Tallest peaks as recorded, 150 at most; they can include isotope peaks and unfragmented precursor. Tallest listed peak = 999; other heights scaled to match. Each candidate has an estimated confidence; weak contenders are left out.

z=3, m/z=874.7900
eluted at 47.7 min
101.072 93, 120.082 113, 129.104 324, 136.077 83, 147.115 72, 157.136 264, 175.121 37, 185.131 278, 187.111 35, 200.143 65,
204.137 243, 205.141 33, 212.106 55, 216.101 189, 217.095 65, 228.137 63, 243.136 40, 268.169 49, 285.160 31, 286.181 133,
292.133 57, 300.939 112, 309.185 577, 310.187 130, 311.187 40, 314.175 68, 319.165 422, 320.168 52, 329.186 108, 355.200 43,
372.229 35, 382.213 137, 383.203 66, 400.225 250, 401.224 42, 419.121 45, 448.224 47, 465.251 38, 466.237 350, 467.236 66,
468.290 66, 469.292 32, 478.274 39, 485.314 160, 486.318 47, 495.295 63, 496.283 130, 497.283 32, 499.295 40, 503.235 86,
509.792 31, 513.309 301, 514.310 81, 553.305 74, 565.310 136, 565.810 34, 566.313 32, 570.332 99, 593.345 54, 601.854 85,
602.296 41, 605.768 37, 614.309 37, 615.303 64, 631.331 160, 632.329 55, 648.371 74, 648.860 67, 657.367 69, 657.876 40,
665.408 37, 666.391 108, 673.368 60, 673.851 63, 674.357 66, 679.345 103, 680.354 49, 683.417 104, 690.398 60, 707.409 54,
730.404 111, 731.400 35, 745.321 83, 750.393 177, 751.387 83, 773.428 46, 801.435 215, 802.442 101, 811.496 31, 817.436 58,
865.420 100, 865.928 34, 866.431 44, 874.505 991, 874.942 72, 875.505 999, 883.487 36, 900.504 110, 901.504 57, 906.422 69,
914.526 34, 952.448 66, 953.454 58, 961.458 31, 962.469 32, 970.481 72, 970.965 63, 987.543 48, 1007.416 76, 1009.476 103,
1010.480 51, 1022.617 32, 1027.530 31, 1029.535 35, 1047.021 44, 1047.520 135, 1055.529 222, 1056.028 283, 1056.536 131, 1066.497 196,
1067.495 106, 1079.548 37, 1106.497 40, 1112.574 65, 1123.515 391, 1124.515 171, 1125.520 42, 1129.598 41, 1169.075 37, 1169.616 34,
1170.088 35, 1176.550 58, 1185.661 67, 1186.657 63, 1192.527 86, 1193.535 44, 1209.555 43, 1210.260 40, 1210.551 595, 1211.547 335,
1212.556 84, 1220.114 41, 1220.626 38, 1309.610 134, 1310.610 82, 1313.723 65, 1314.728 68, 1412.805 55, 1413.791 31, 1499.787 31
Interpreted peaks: 101.072 immonium Q, 120.082 immonium F, 129.104 y1-H2O, 136.077 immonium Y, 147.115 y1, 157.136 a2, 185.131 b2, 187.111 y2-NH3, 200.143 int. NI-CO, 204.137 y2, 205.141 y2 13C, 212.106 int. PN, 216.101 int. TN, 228.137 int. NI, 268.169 b3-H2O, 285.160 int. NIG, 286.181 b3, 292.133 int. YQ, 319.165 y3, 320.168 y3 13C, 329.186 int. LTN, 372.229 a4, 382.213 b4-H2O, 383.203 b4-NH3, 400.225 b4, 401.224 b4 13C, 448.224 y4-H2O, 466.237 y4, 467.236 y4 13C, 485.314 a5, 486.318 a5 13C, 495.295 b5-H2O, 496.283 b5-NH3, 497.283 b5-NH3 13C, 503.235 int. PNYQ, 513.309 b5, 514.310 b5 13C, 553.305 b6-NH3, 565.310 y5, 566.313 y5 13C, 570.332 b6, 593.345 b11²⁺, 605.768 y13²⁺, 648.371 b12-H2O²⁺, 648.860 b12-NH3²⁺, 657.367 b12²⁺, 665.408 b7-H2O, 666.391 b7-NH3, 679.345 y6, 680.354 y6 13C, 683.417 b7, 750.393 y7, 865.420 y8, 906.422 y18²⁺, 952.448 y9, 953.454 y9 13C, 961.458 y19-H2O²⁺, 970.481 y19²⁺, 1009.476 y10, 1010.480 y10 13C, 1022.617 b10, 1029.535 b21²⁺, 1047.021 y21-NH3²⁺, 1055.529 y21²⁺, 1056.028 y21²⁺ 13C, 1056.536 y21²⁺ 13C2, 1066.497 y11, 1067.495 y11 13C, 1106.497 y12-NH3, 1123.515 y12, 1124.515 y12 13C, 1125.520 y12 13C2, 1169.075 y23²⁺, 1185.661 b11, 1186.657 b11 13C, 1192.527 y13-H2O, 1193.535 y13-H2O 13C, 1210.551 y13, 1211.547 y13 13C, 1212.556 y13 13C2, 1309.610 y14, 1310.610 y14 13C, 1313.723 b12, 1314.728 b12 13C, 1412.805 b13
Suggested sequence: ALTNIGIKPNYQVSGGGSDANVFN(deam)GK
P(correct): 0.99
Not ruled out: none close
Modifications: deamidation on N24 | Chemical formula: C114H180N32O39 | Precursor error: +15.1 ppm | Explained intensity: 61% | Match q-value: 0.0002 | Order not fixed by the main ion series: A1-L2, P9-N10

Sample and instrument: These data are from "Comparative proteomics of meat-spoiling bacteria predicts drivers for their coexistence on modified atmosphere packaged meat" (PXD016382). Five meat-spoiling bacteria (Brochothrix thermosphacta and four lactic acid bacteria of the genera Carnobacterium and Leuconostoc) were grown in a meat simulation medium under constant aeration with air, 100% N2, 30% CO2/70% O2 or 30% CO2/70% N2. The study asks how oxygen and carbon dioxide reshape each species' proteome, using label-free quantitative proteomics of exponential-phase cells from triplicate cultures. Protease used: trypsin. Instrument and fragmentation method: Q Exactive HF-X, HCD.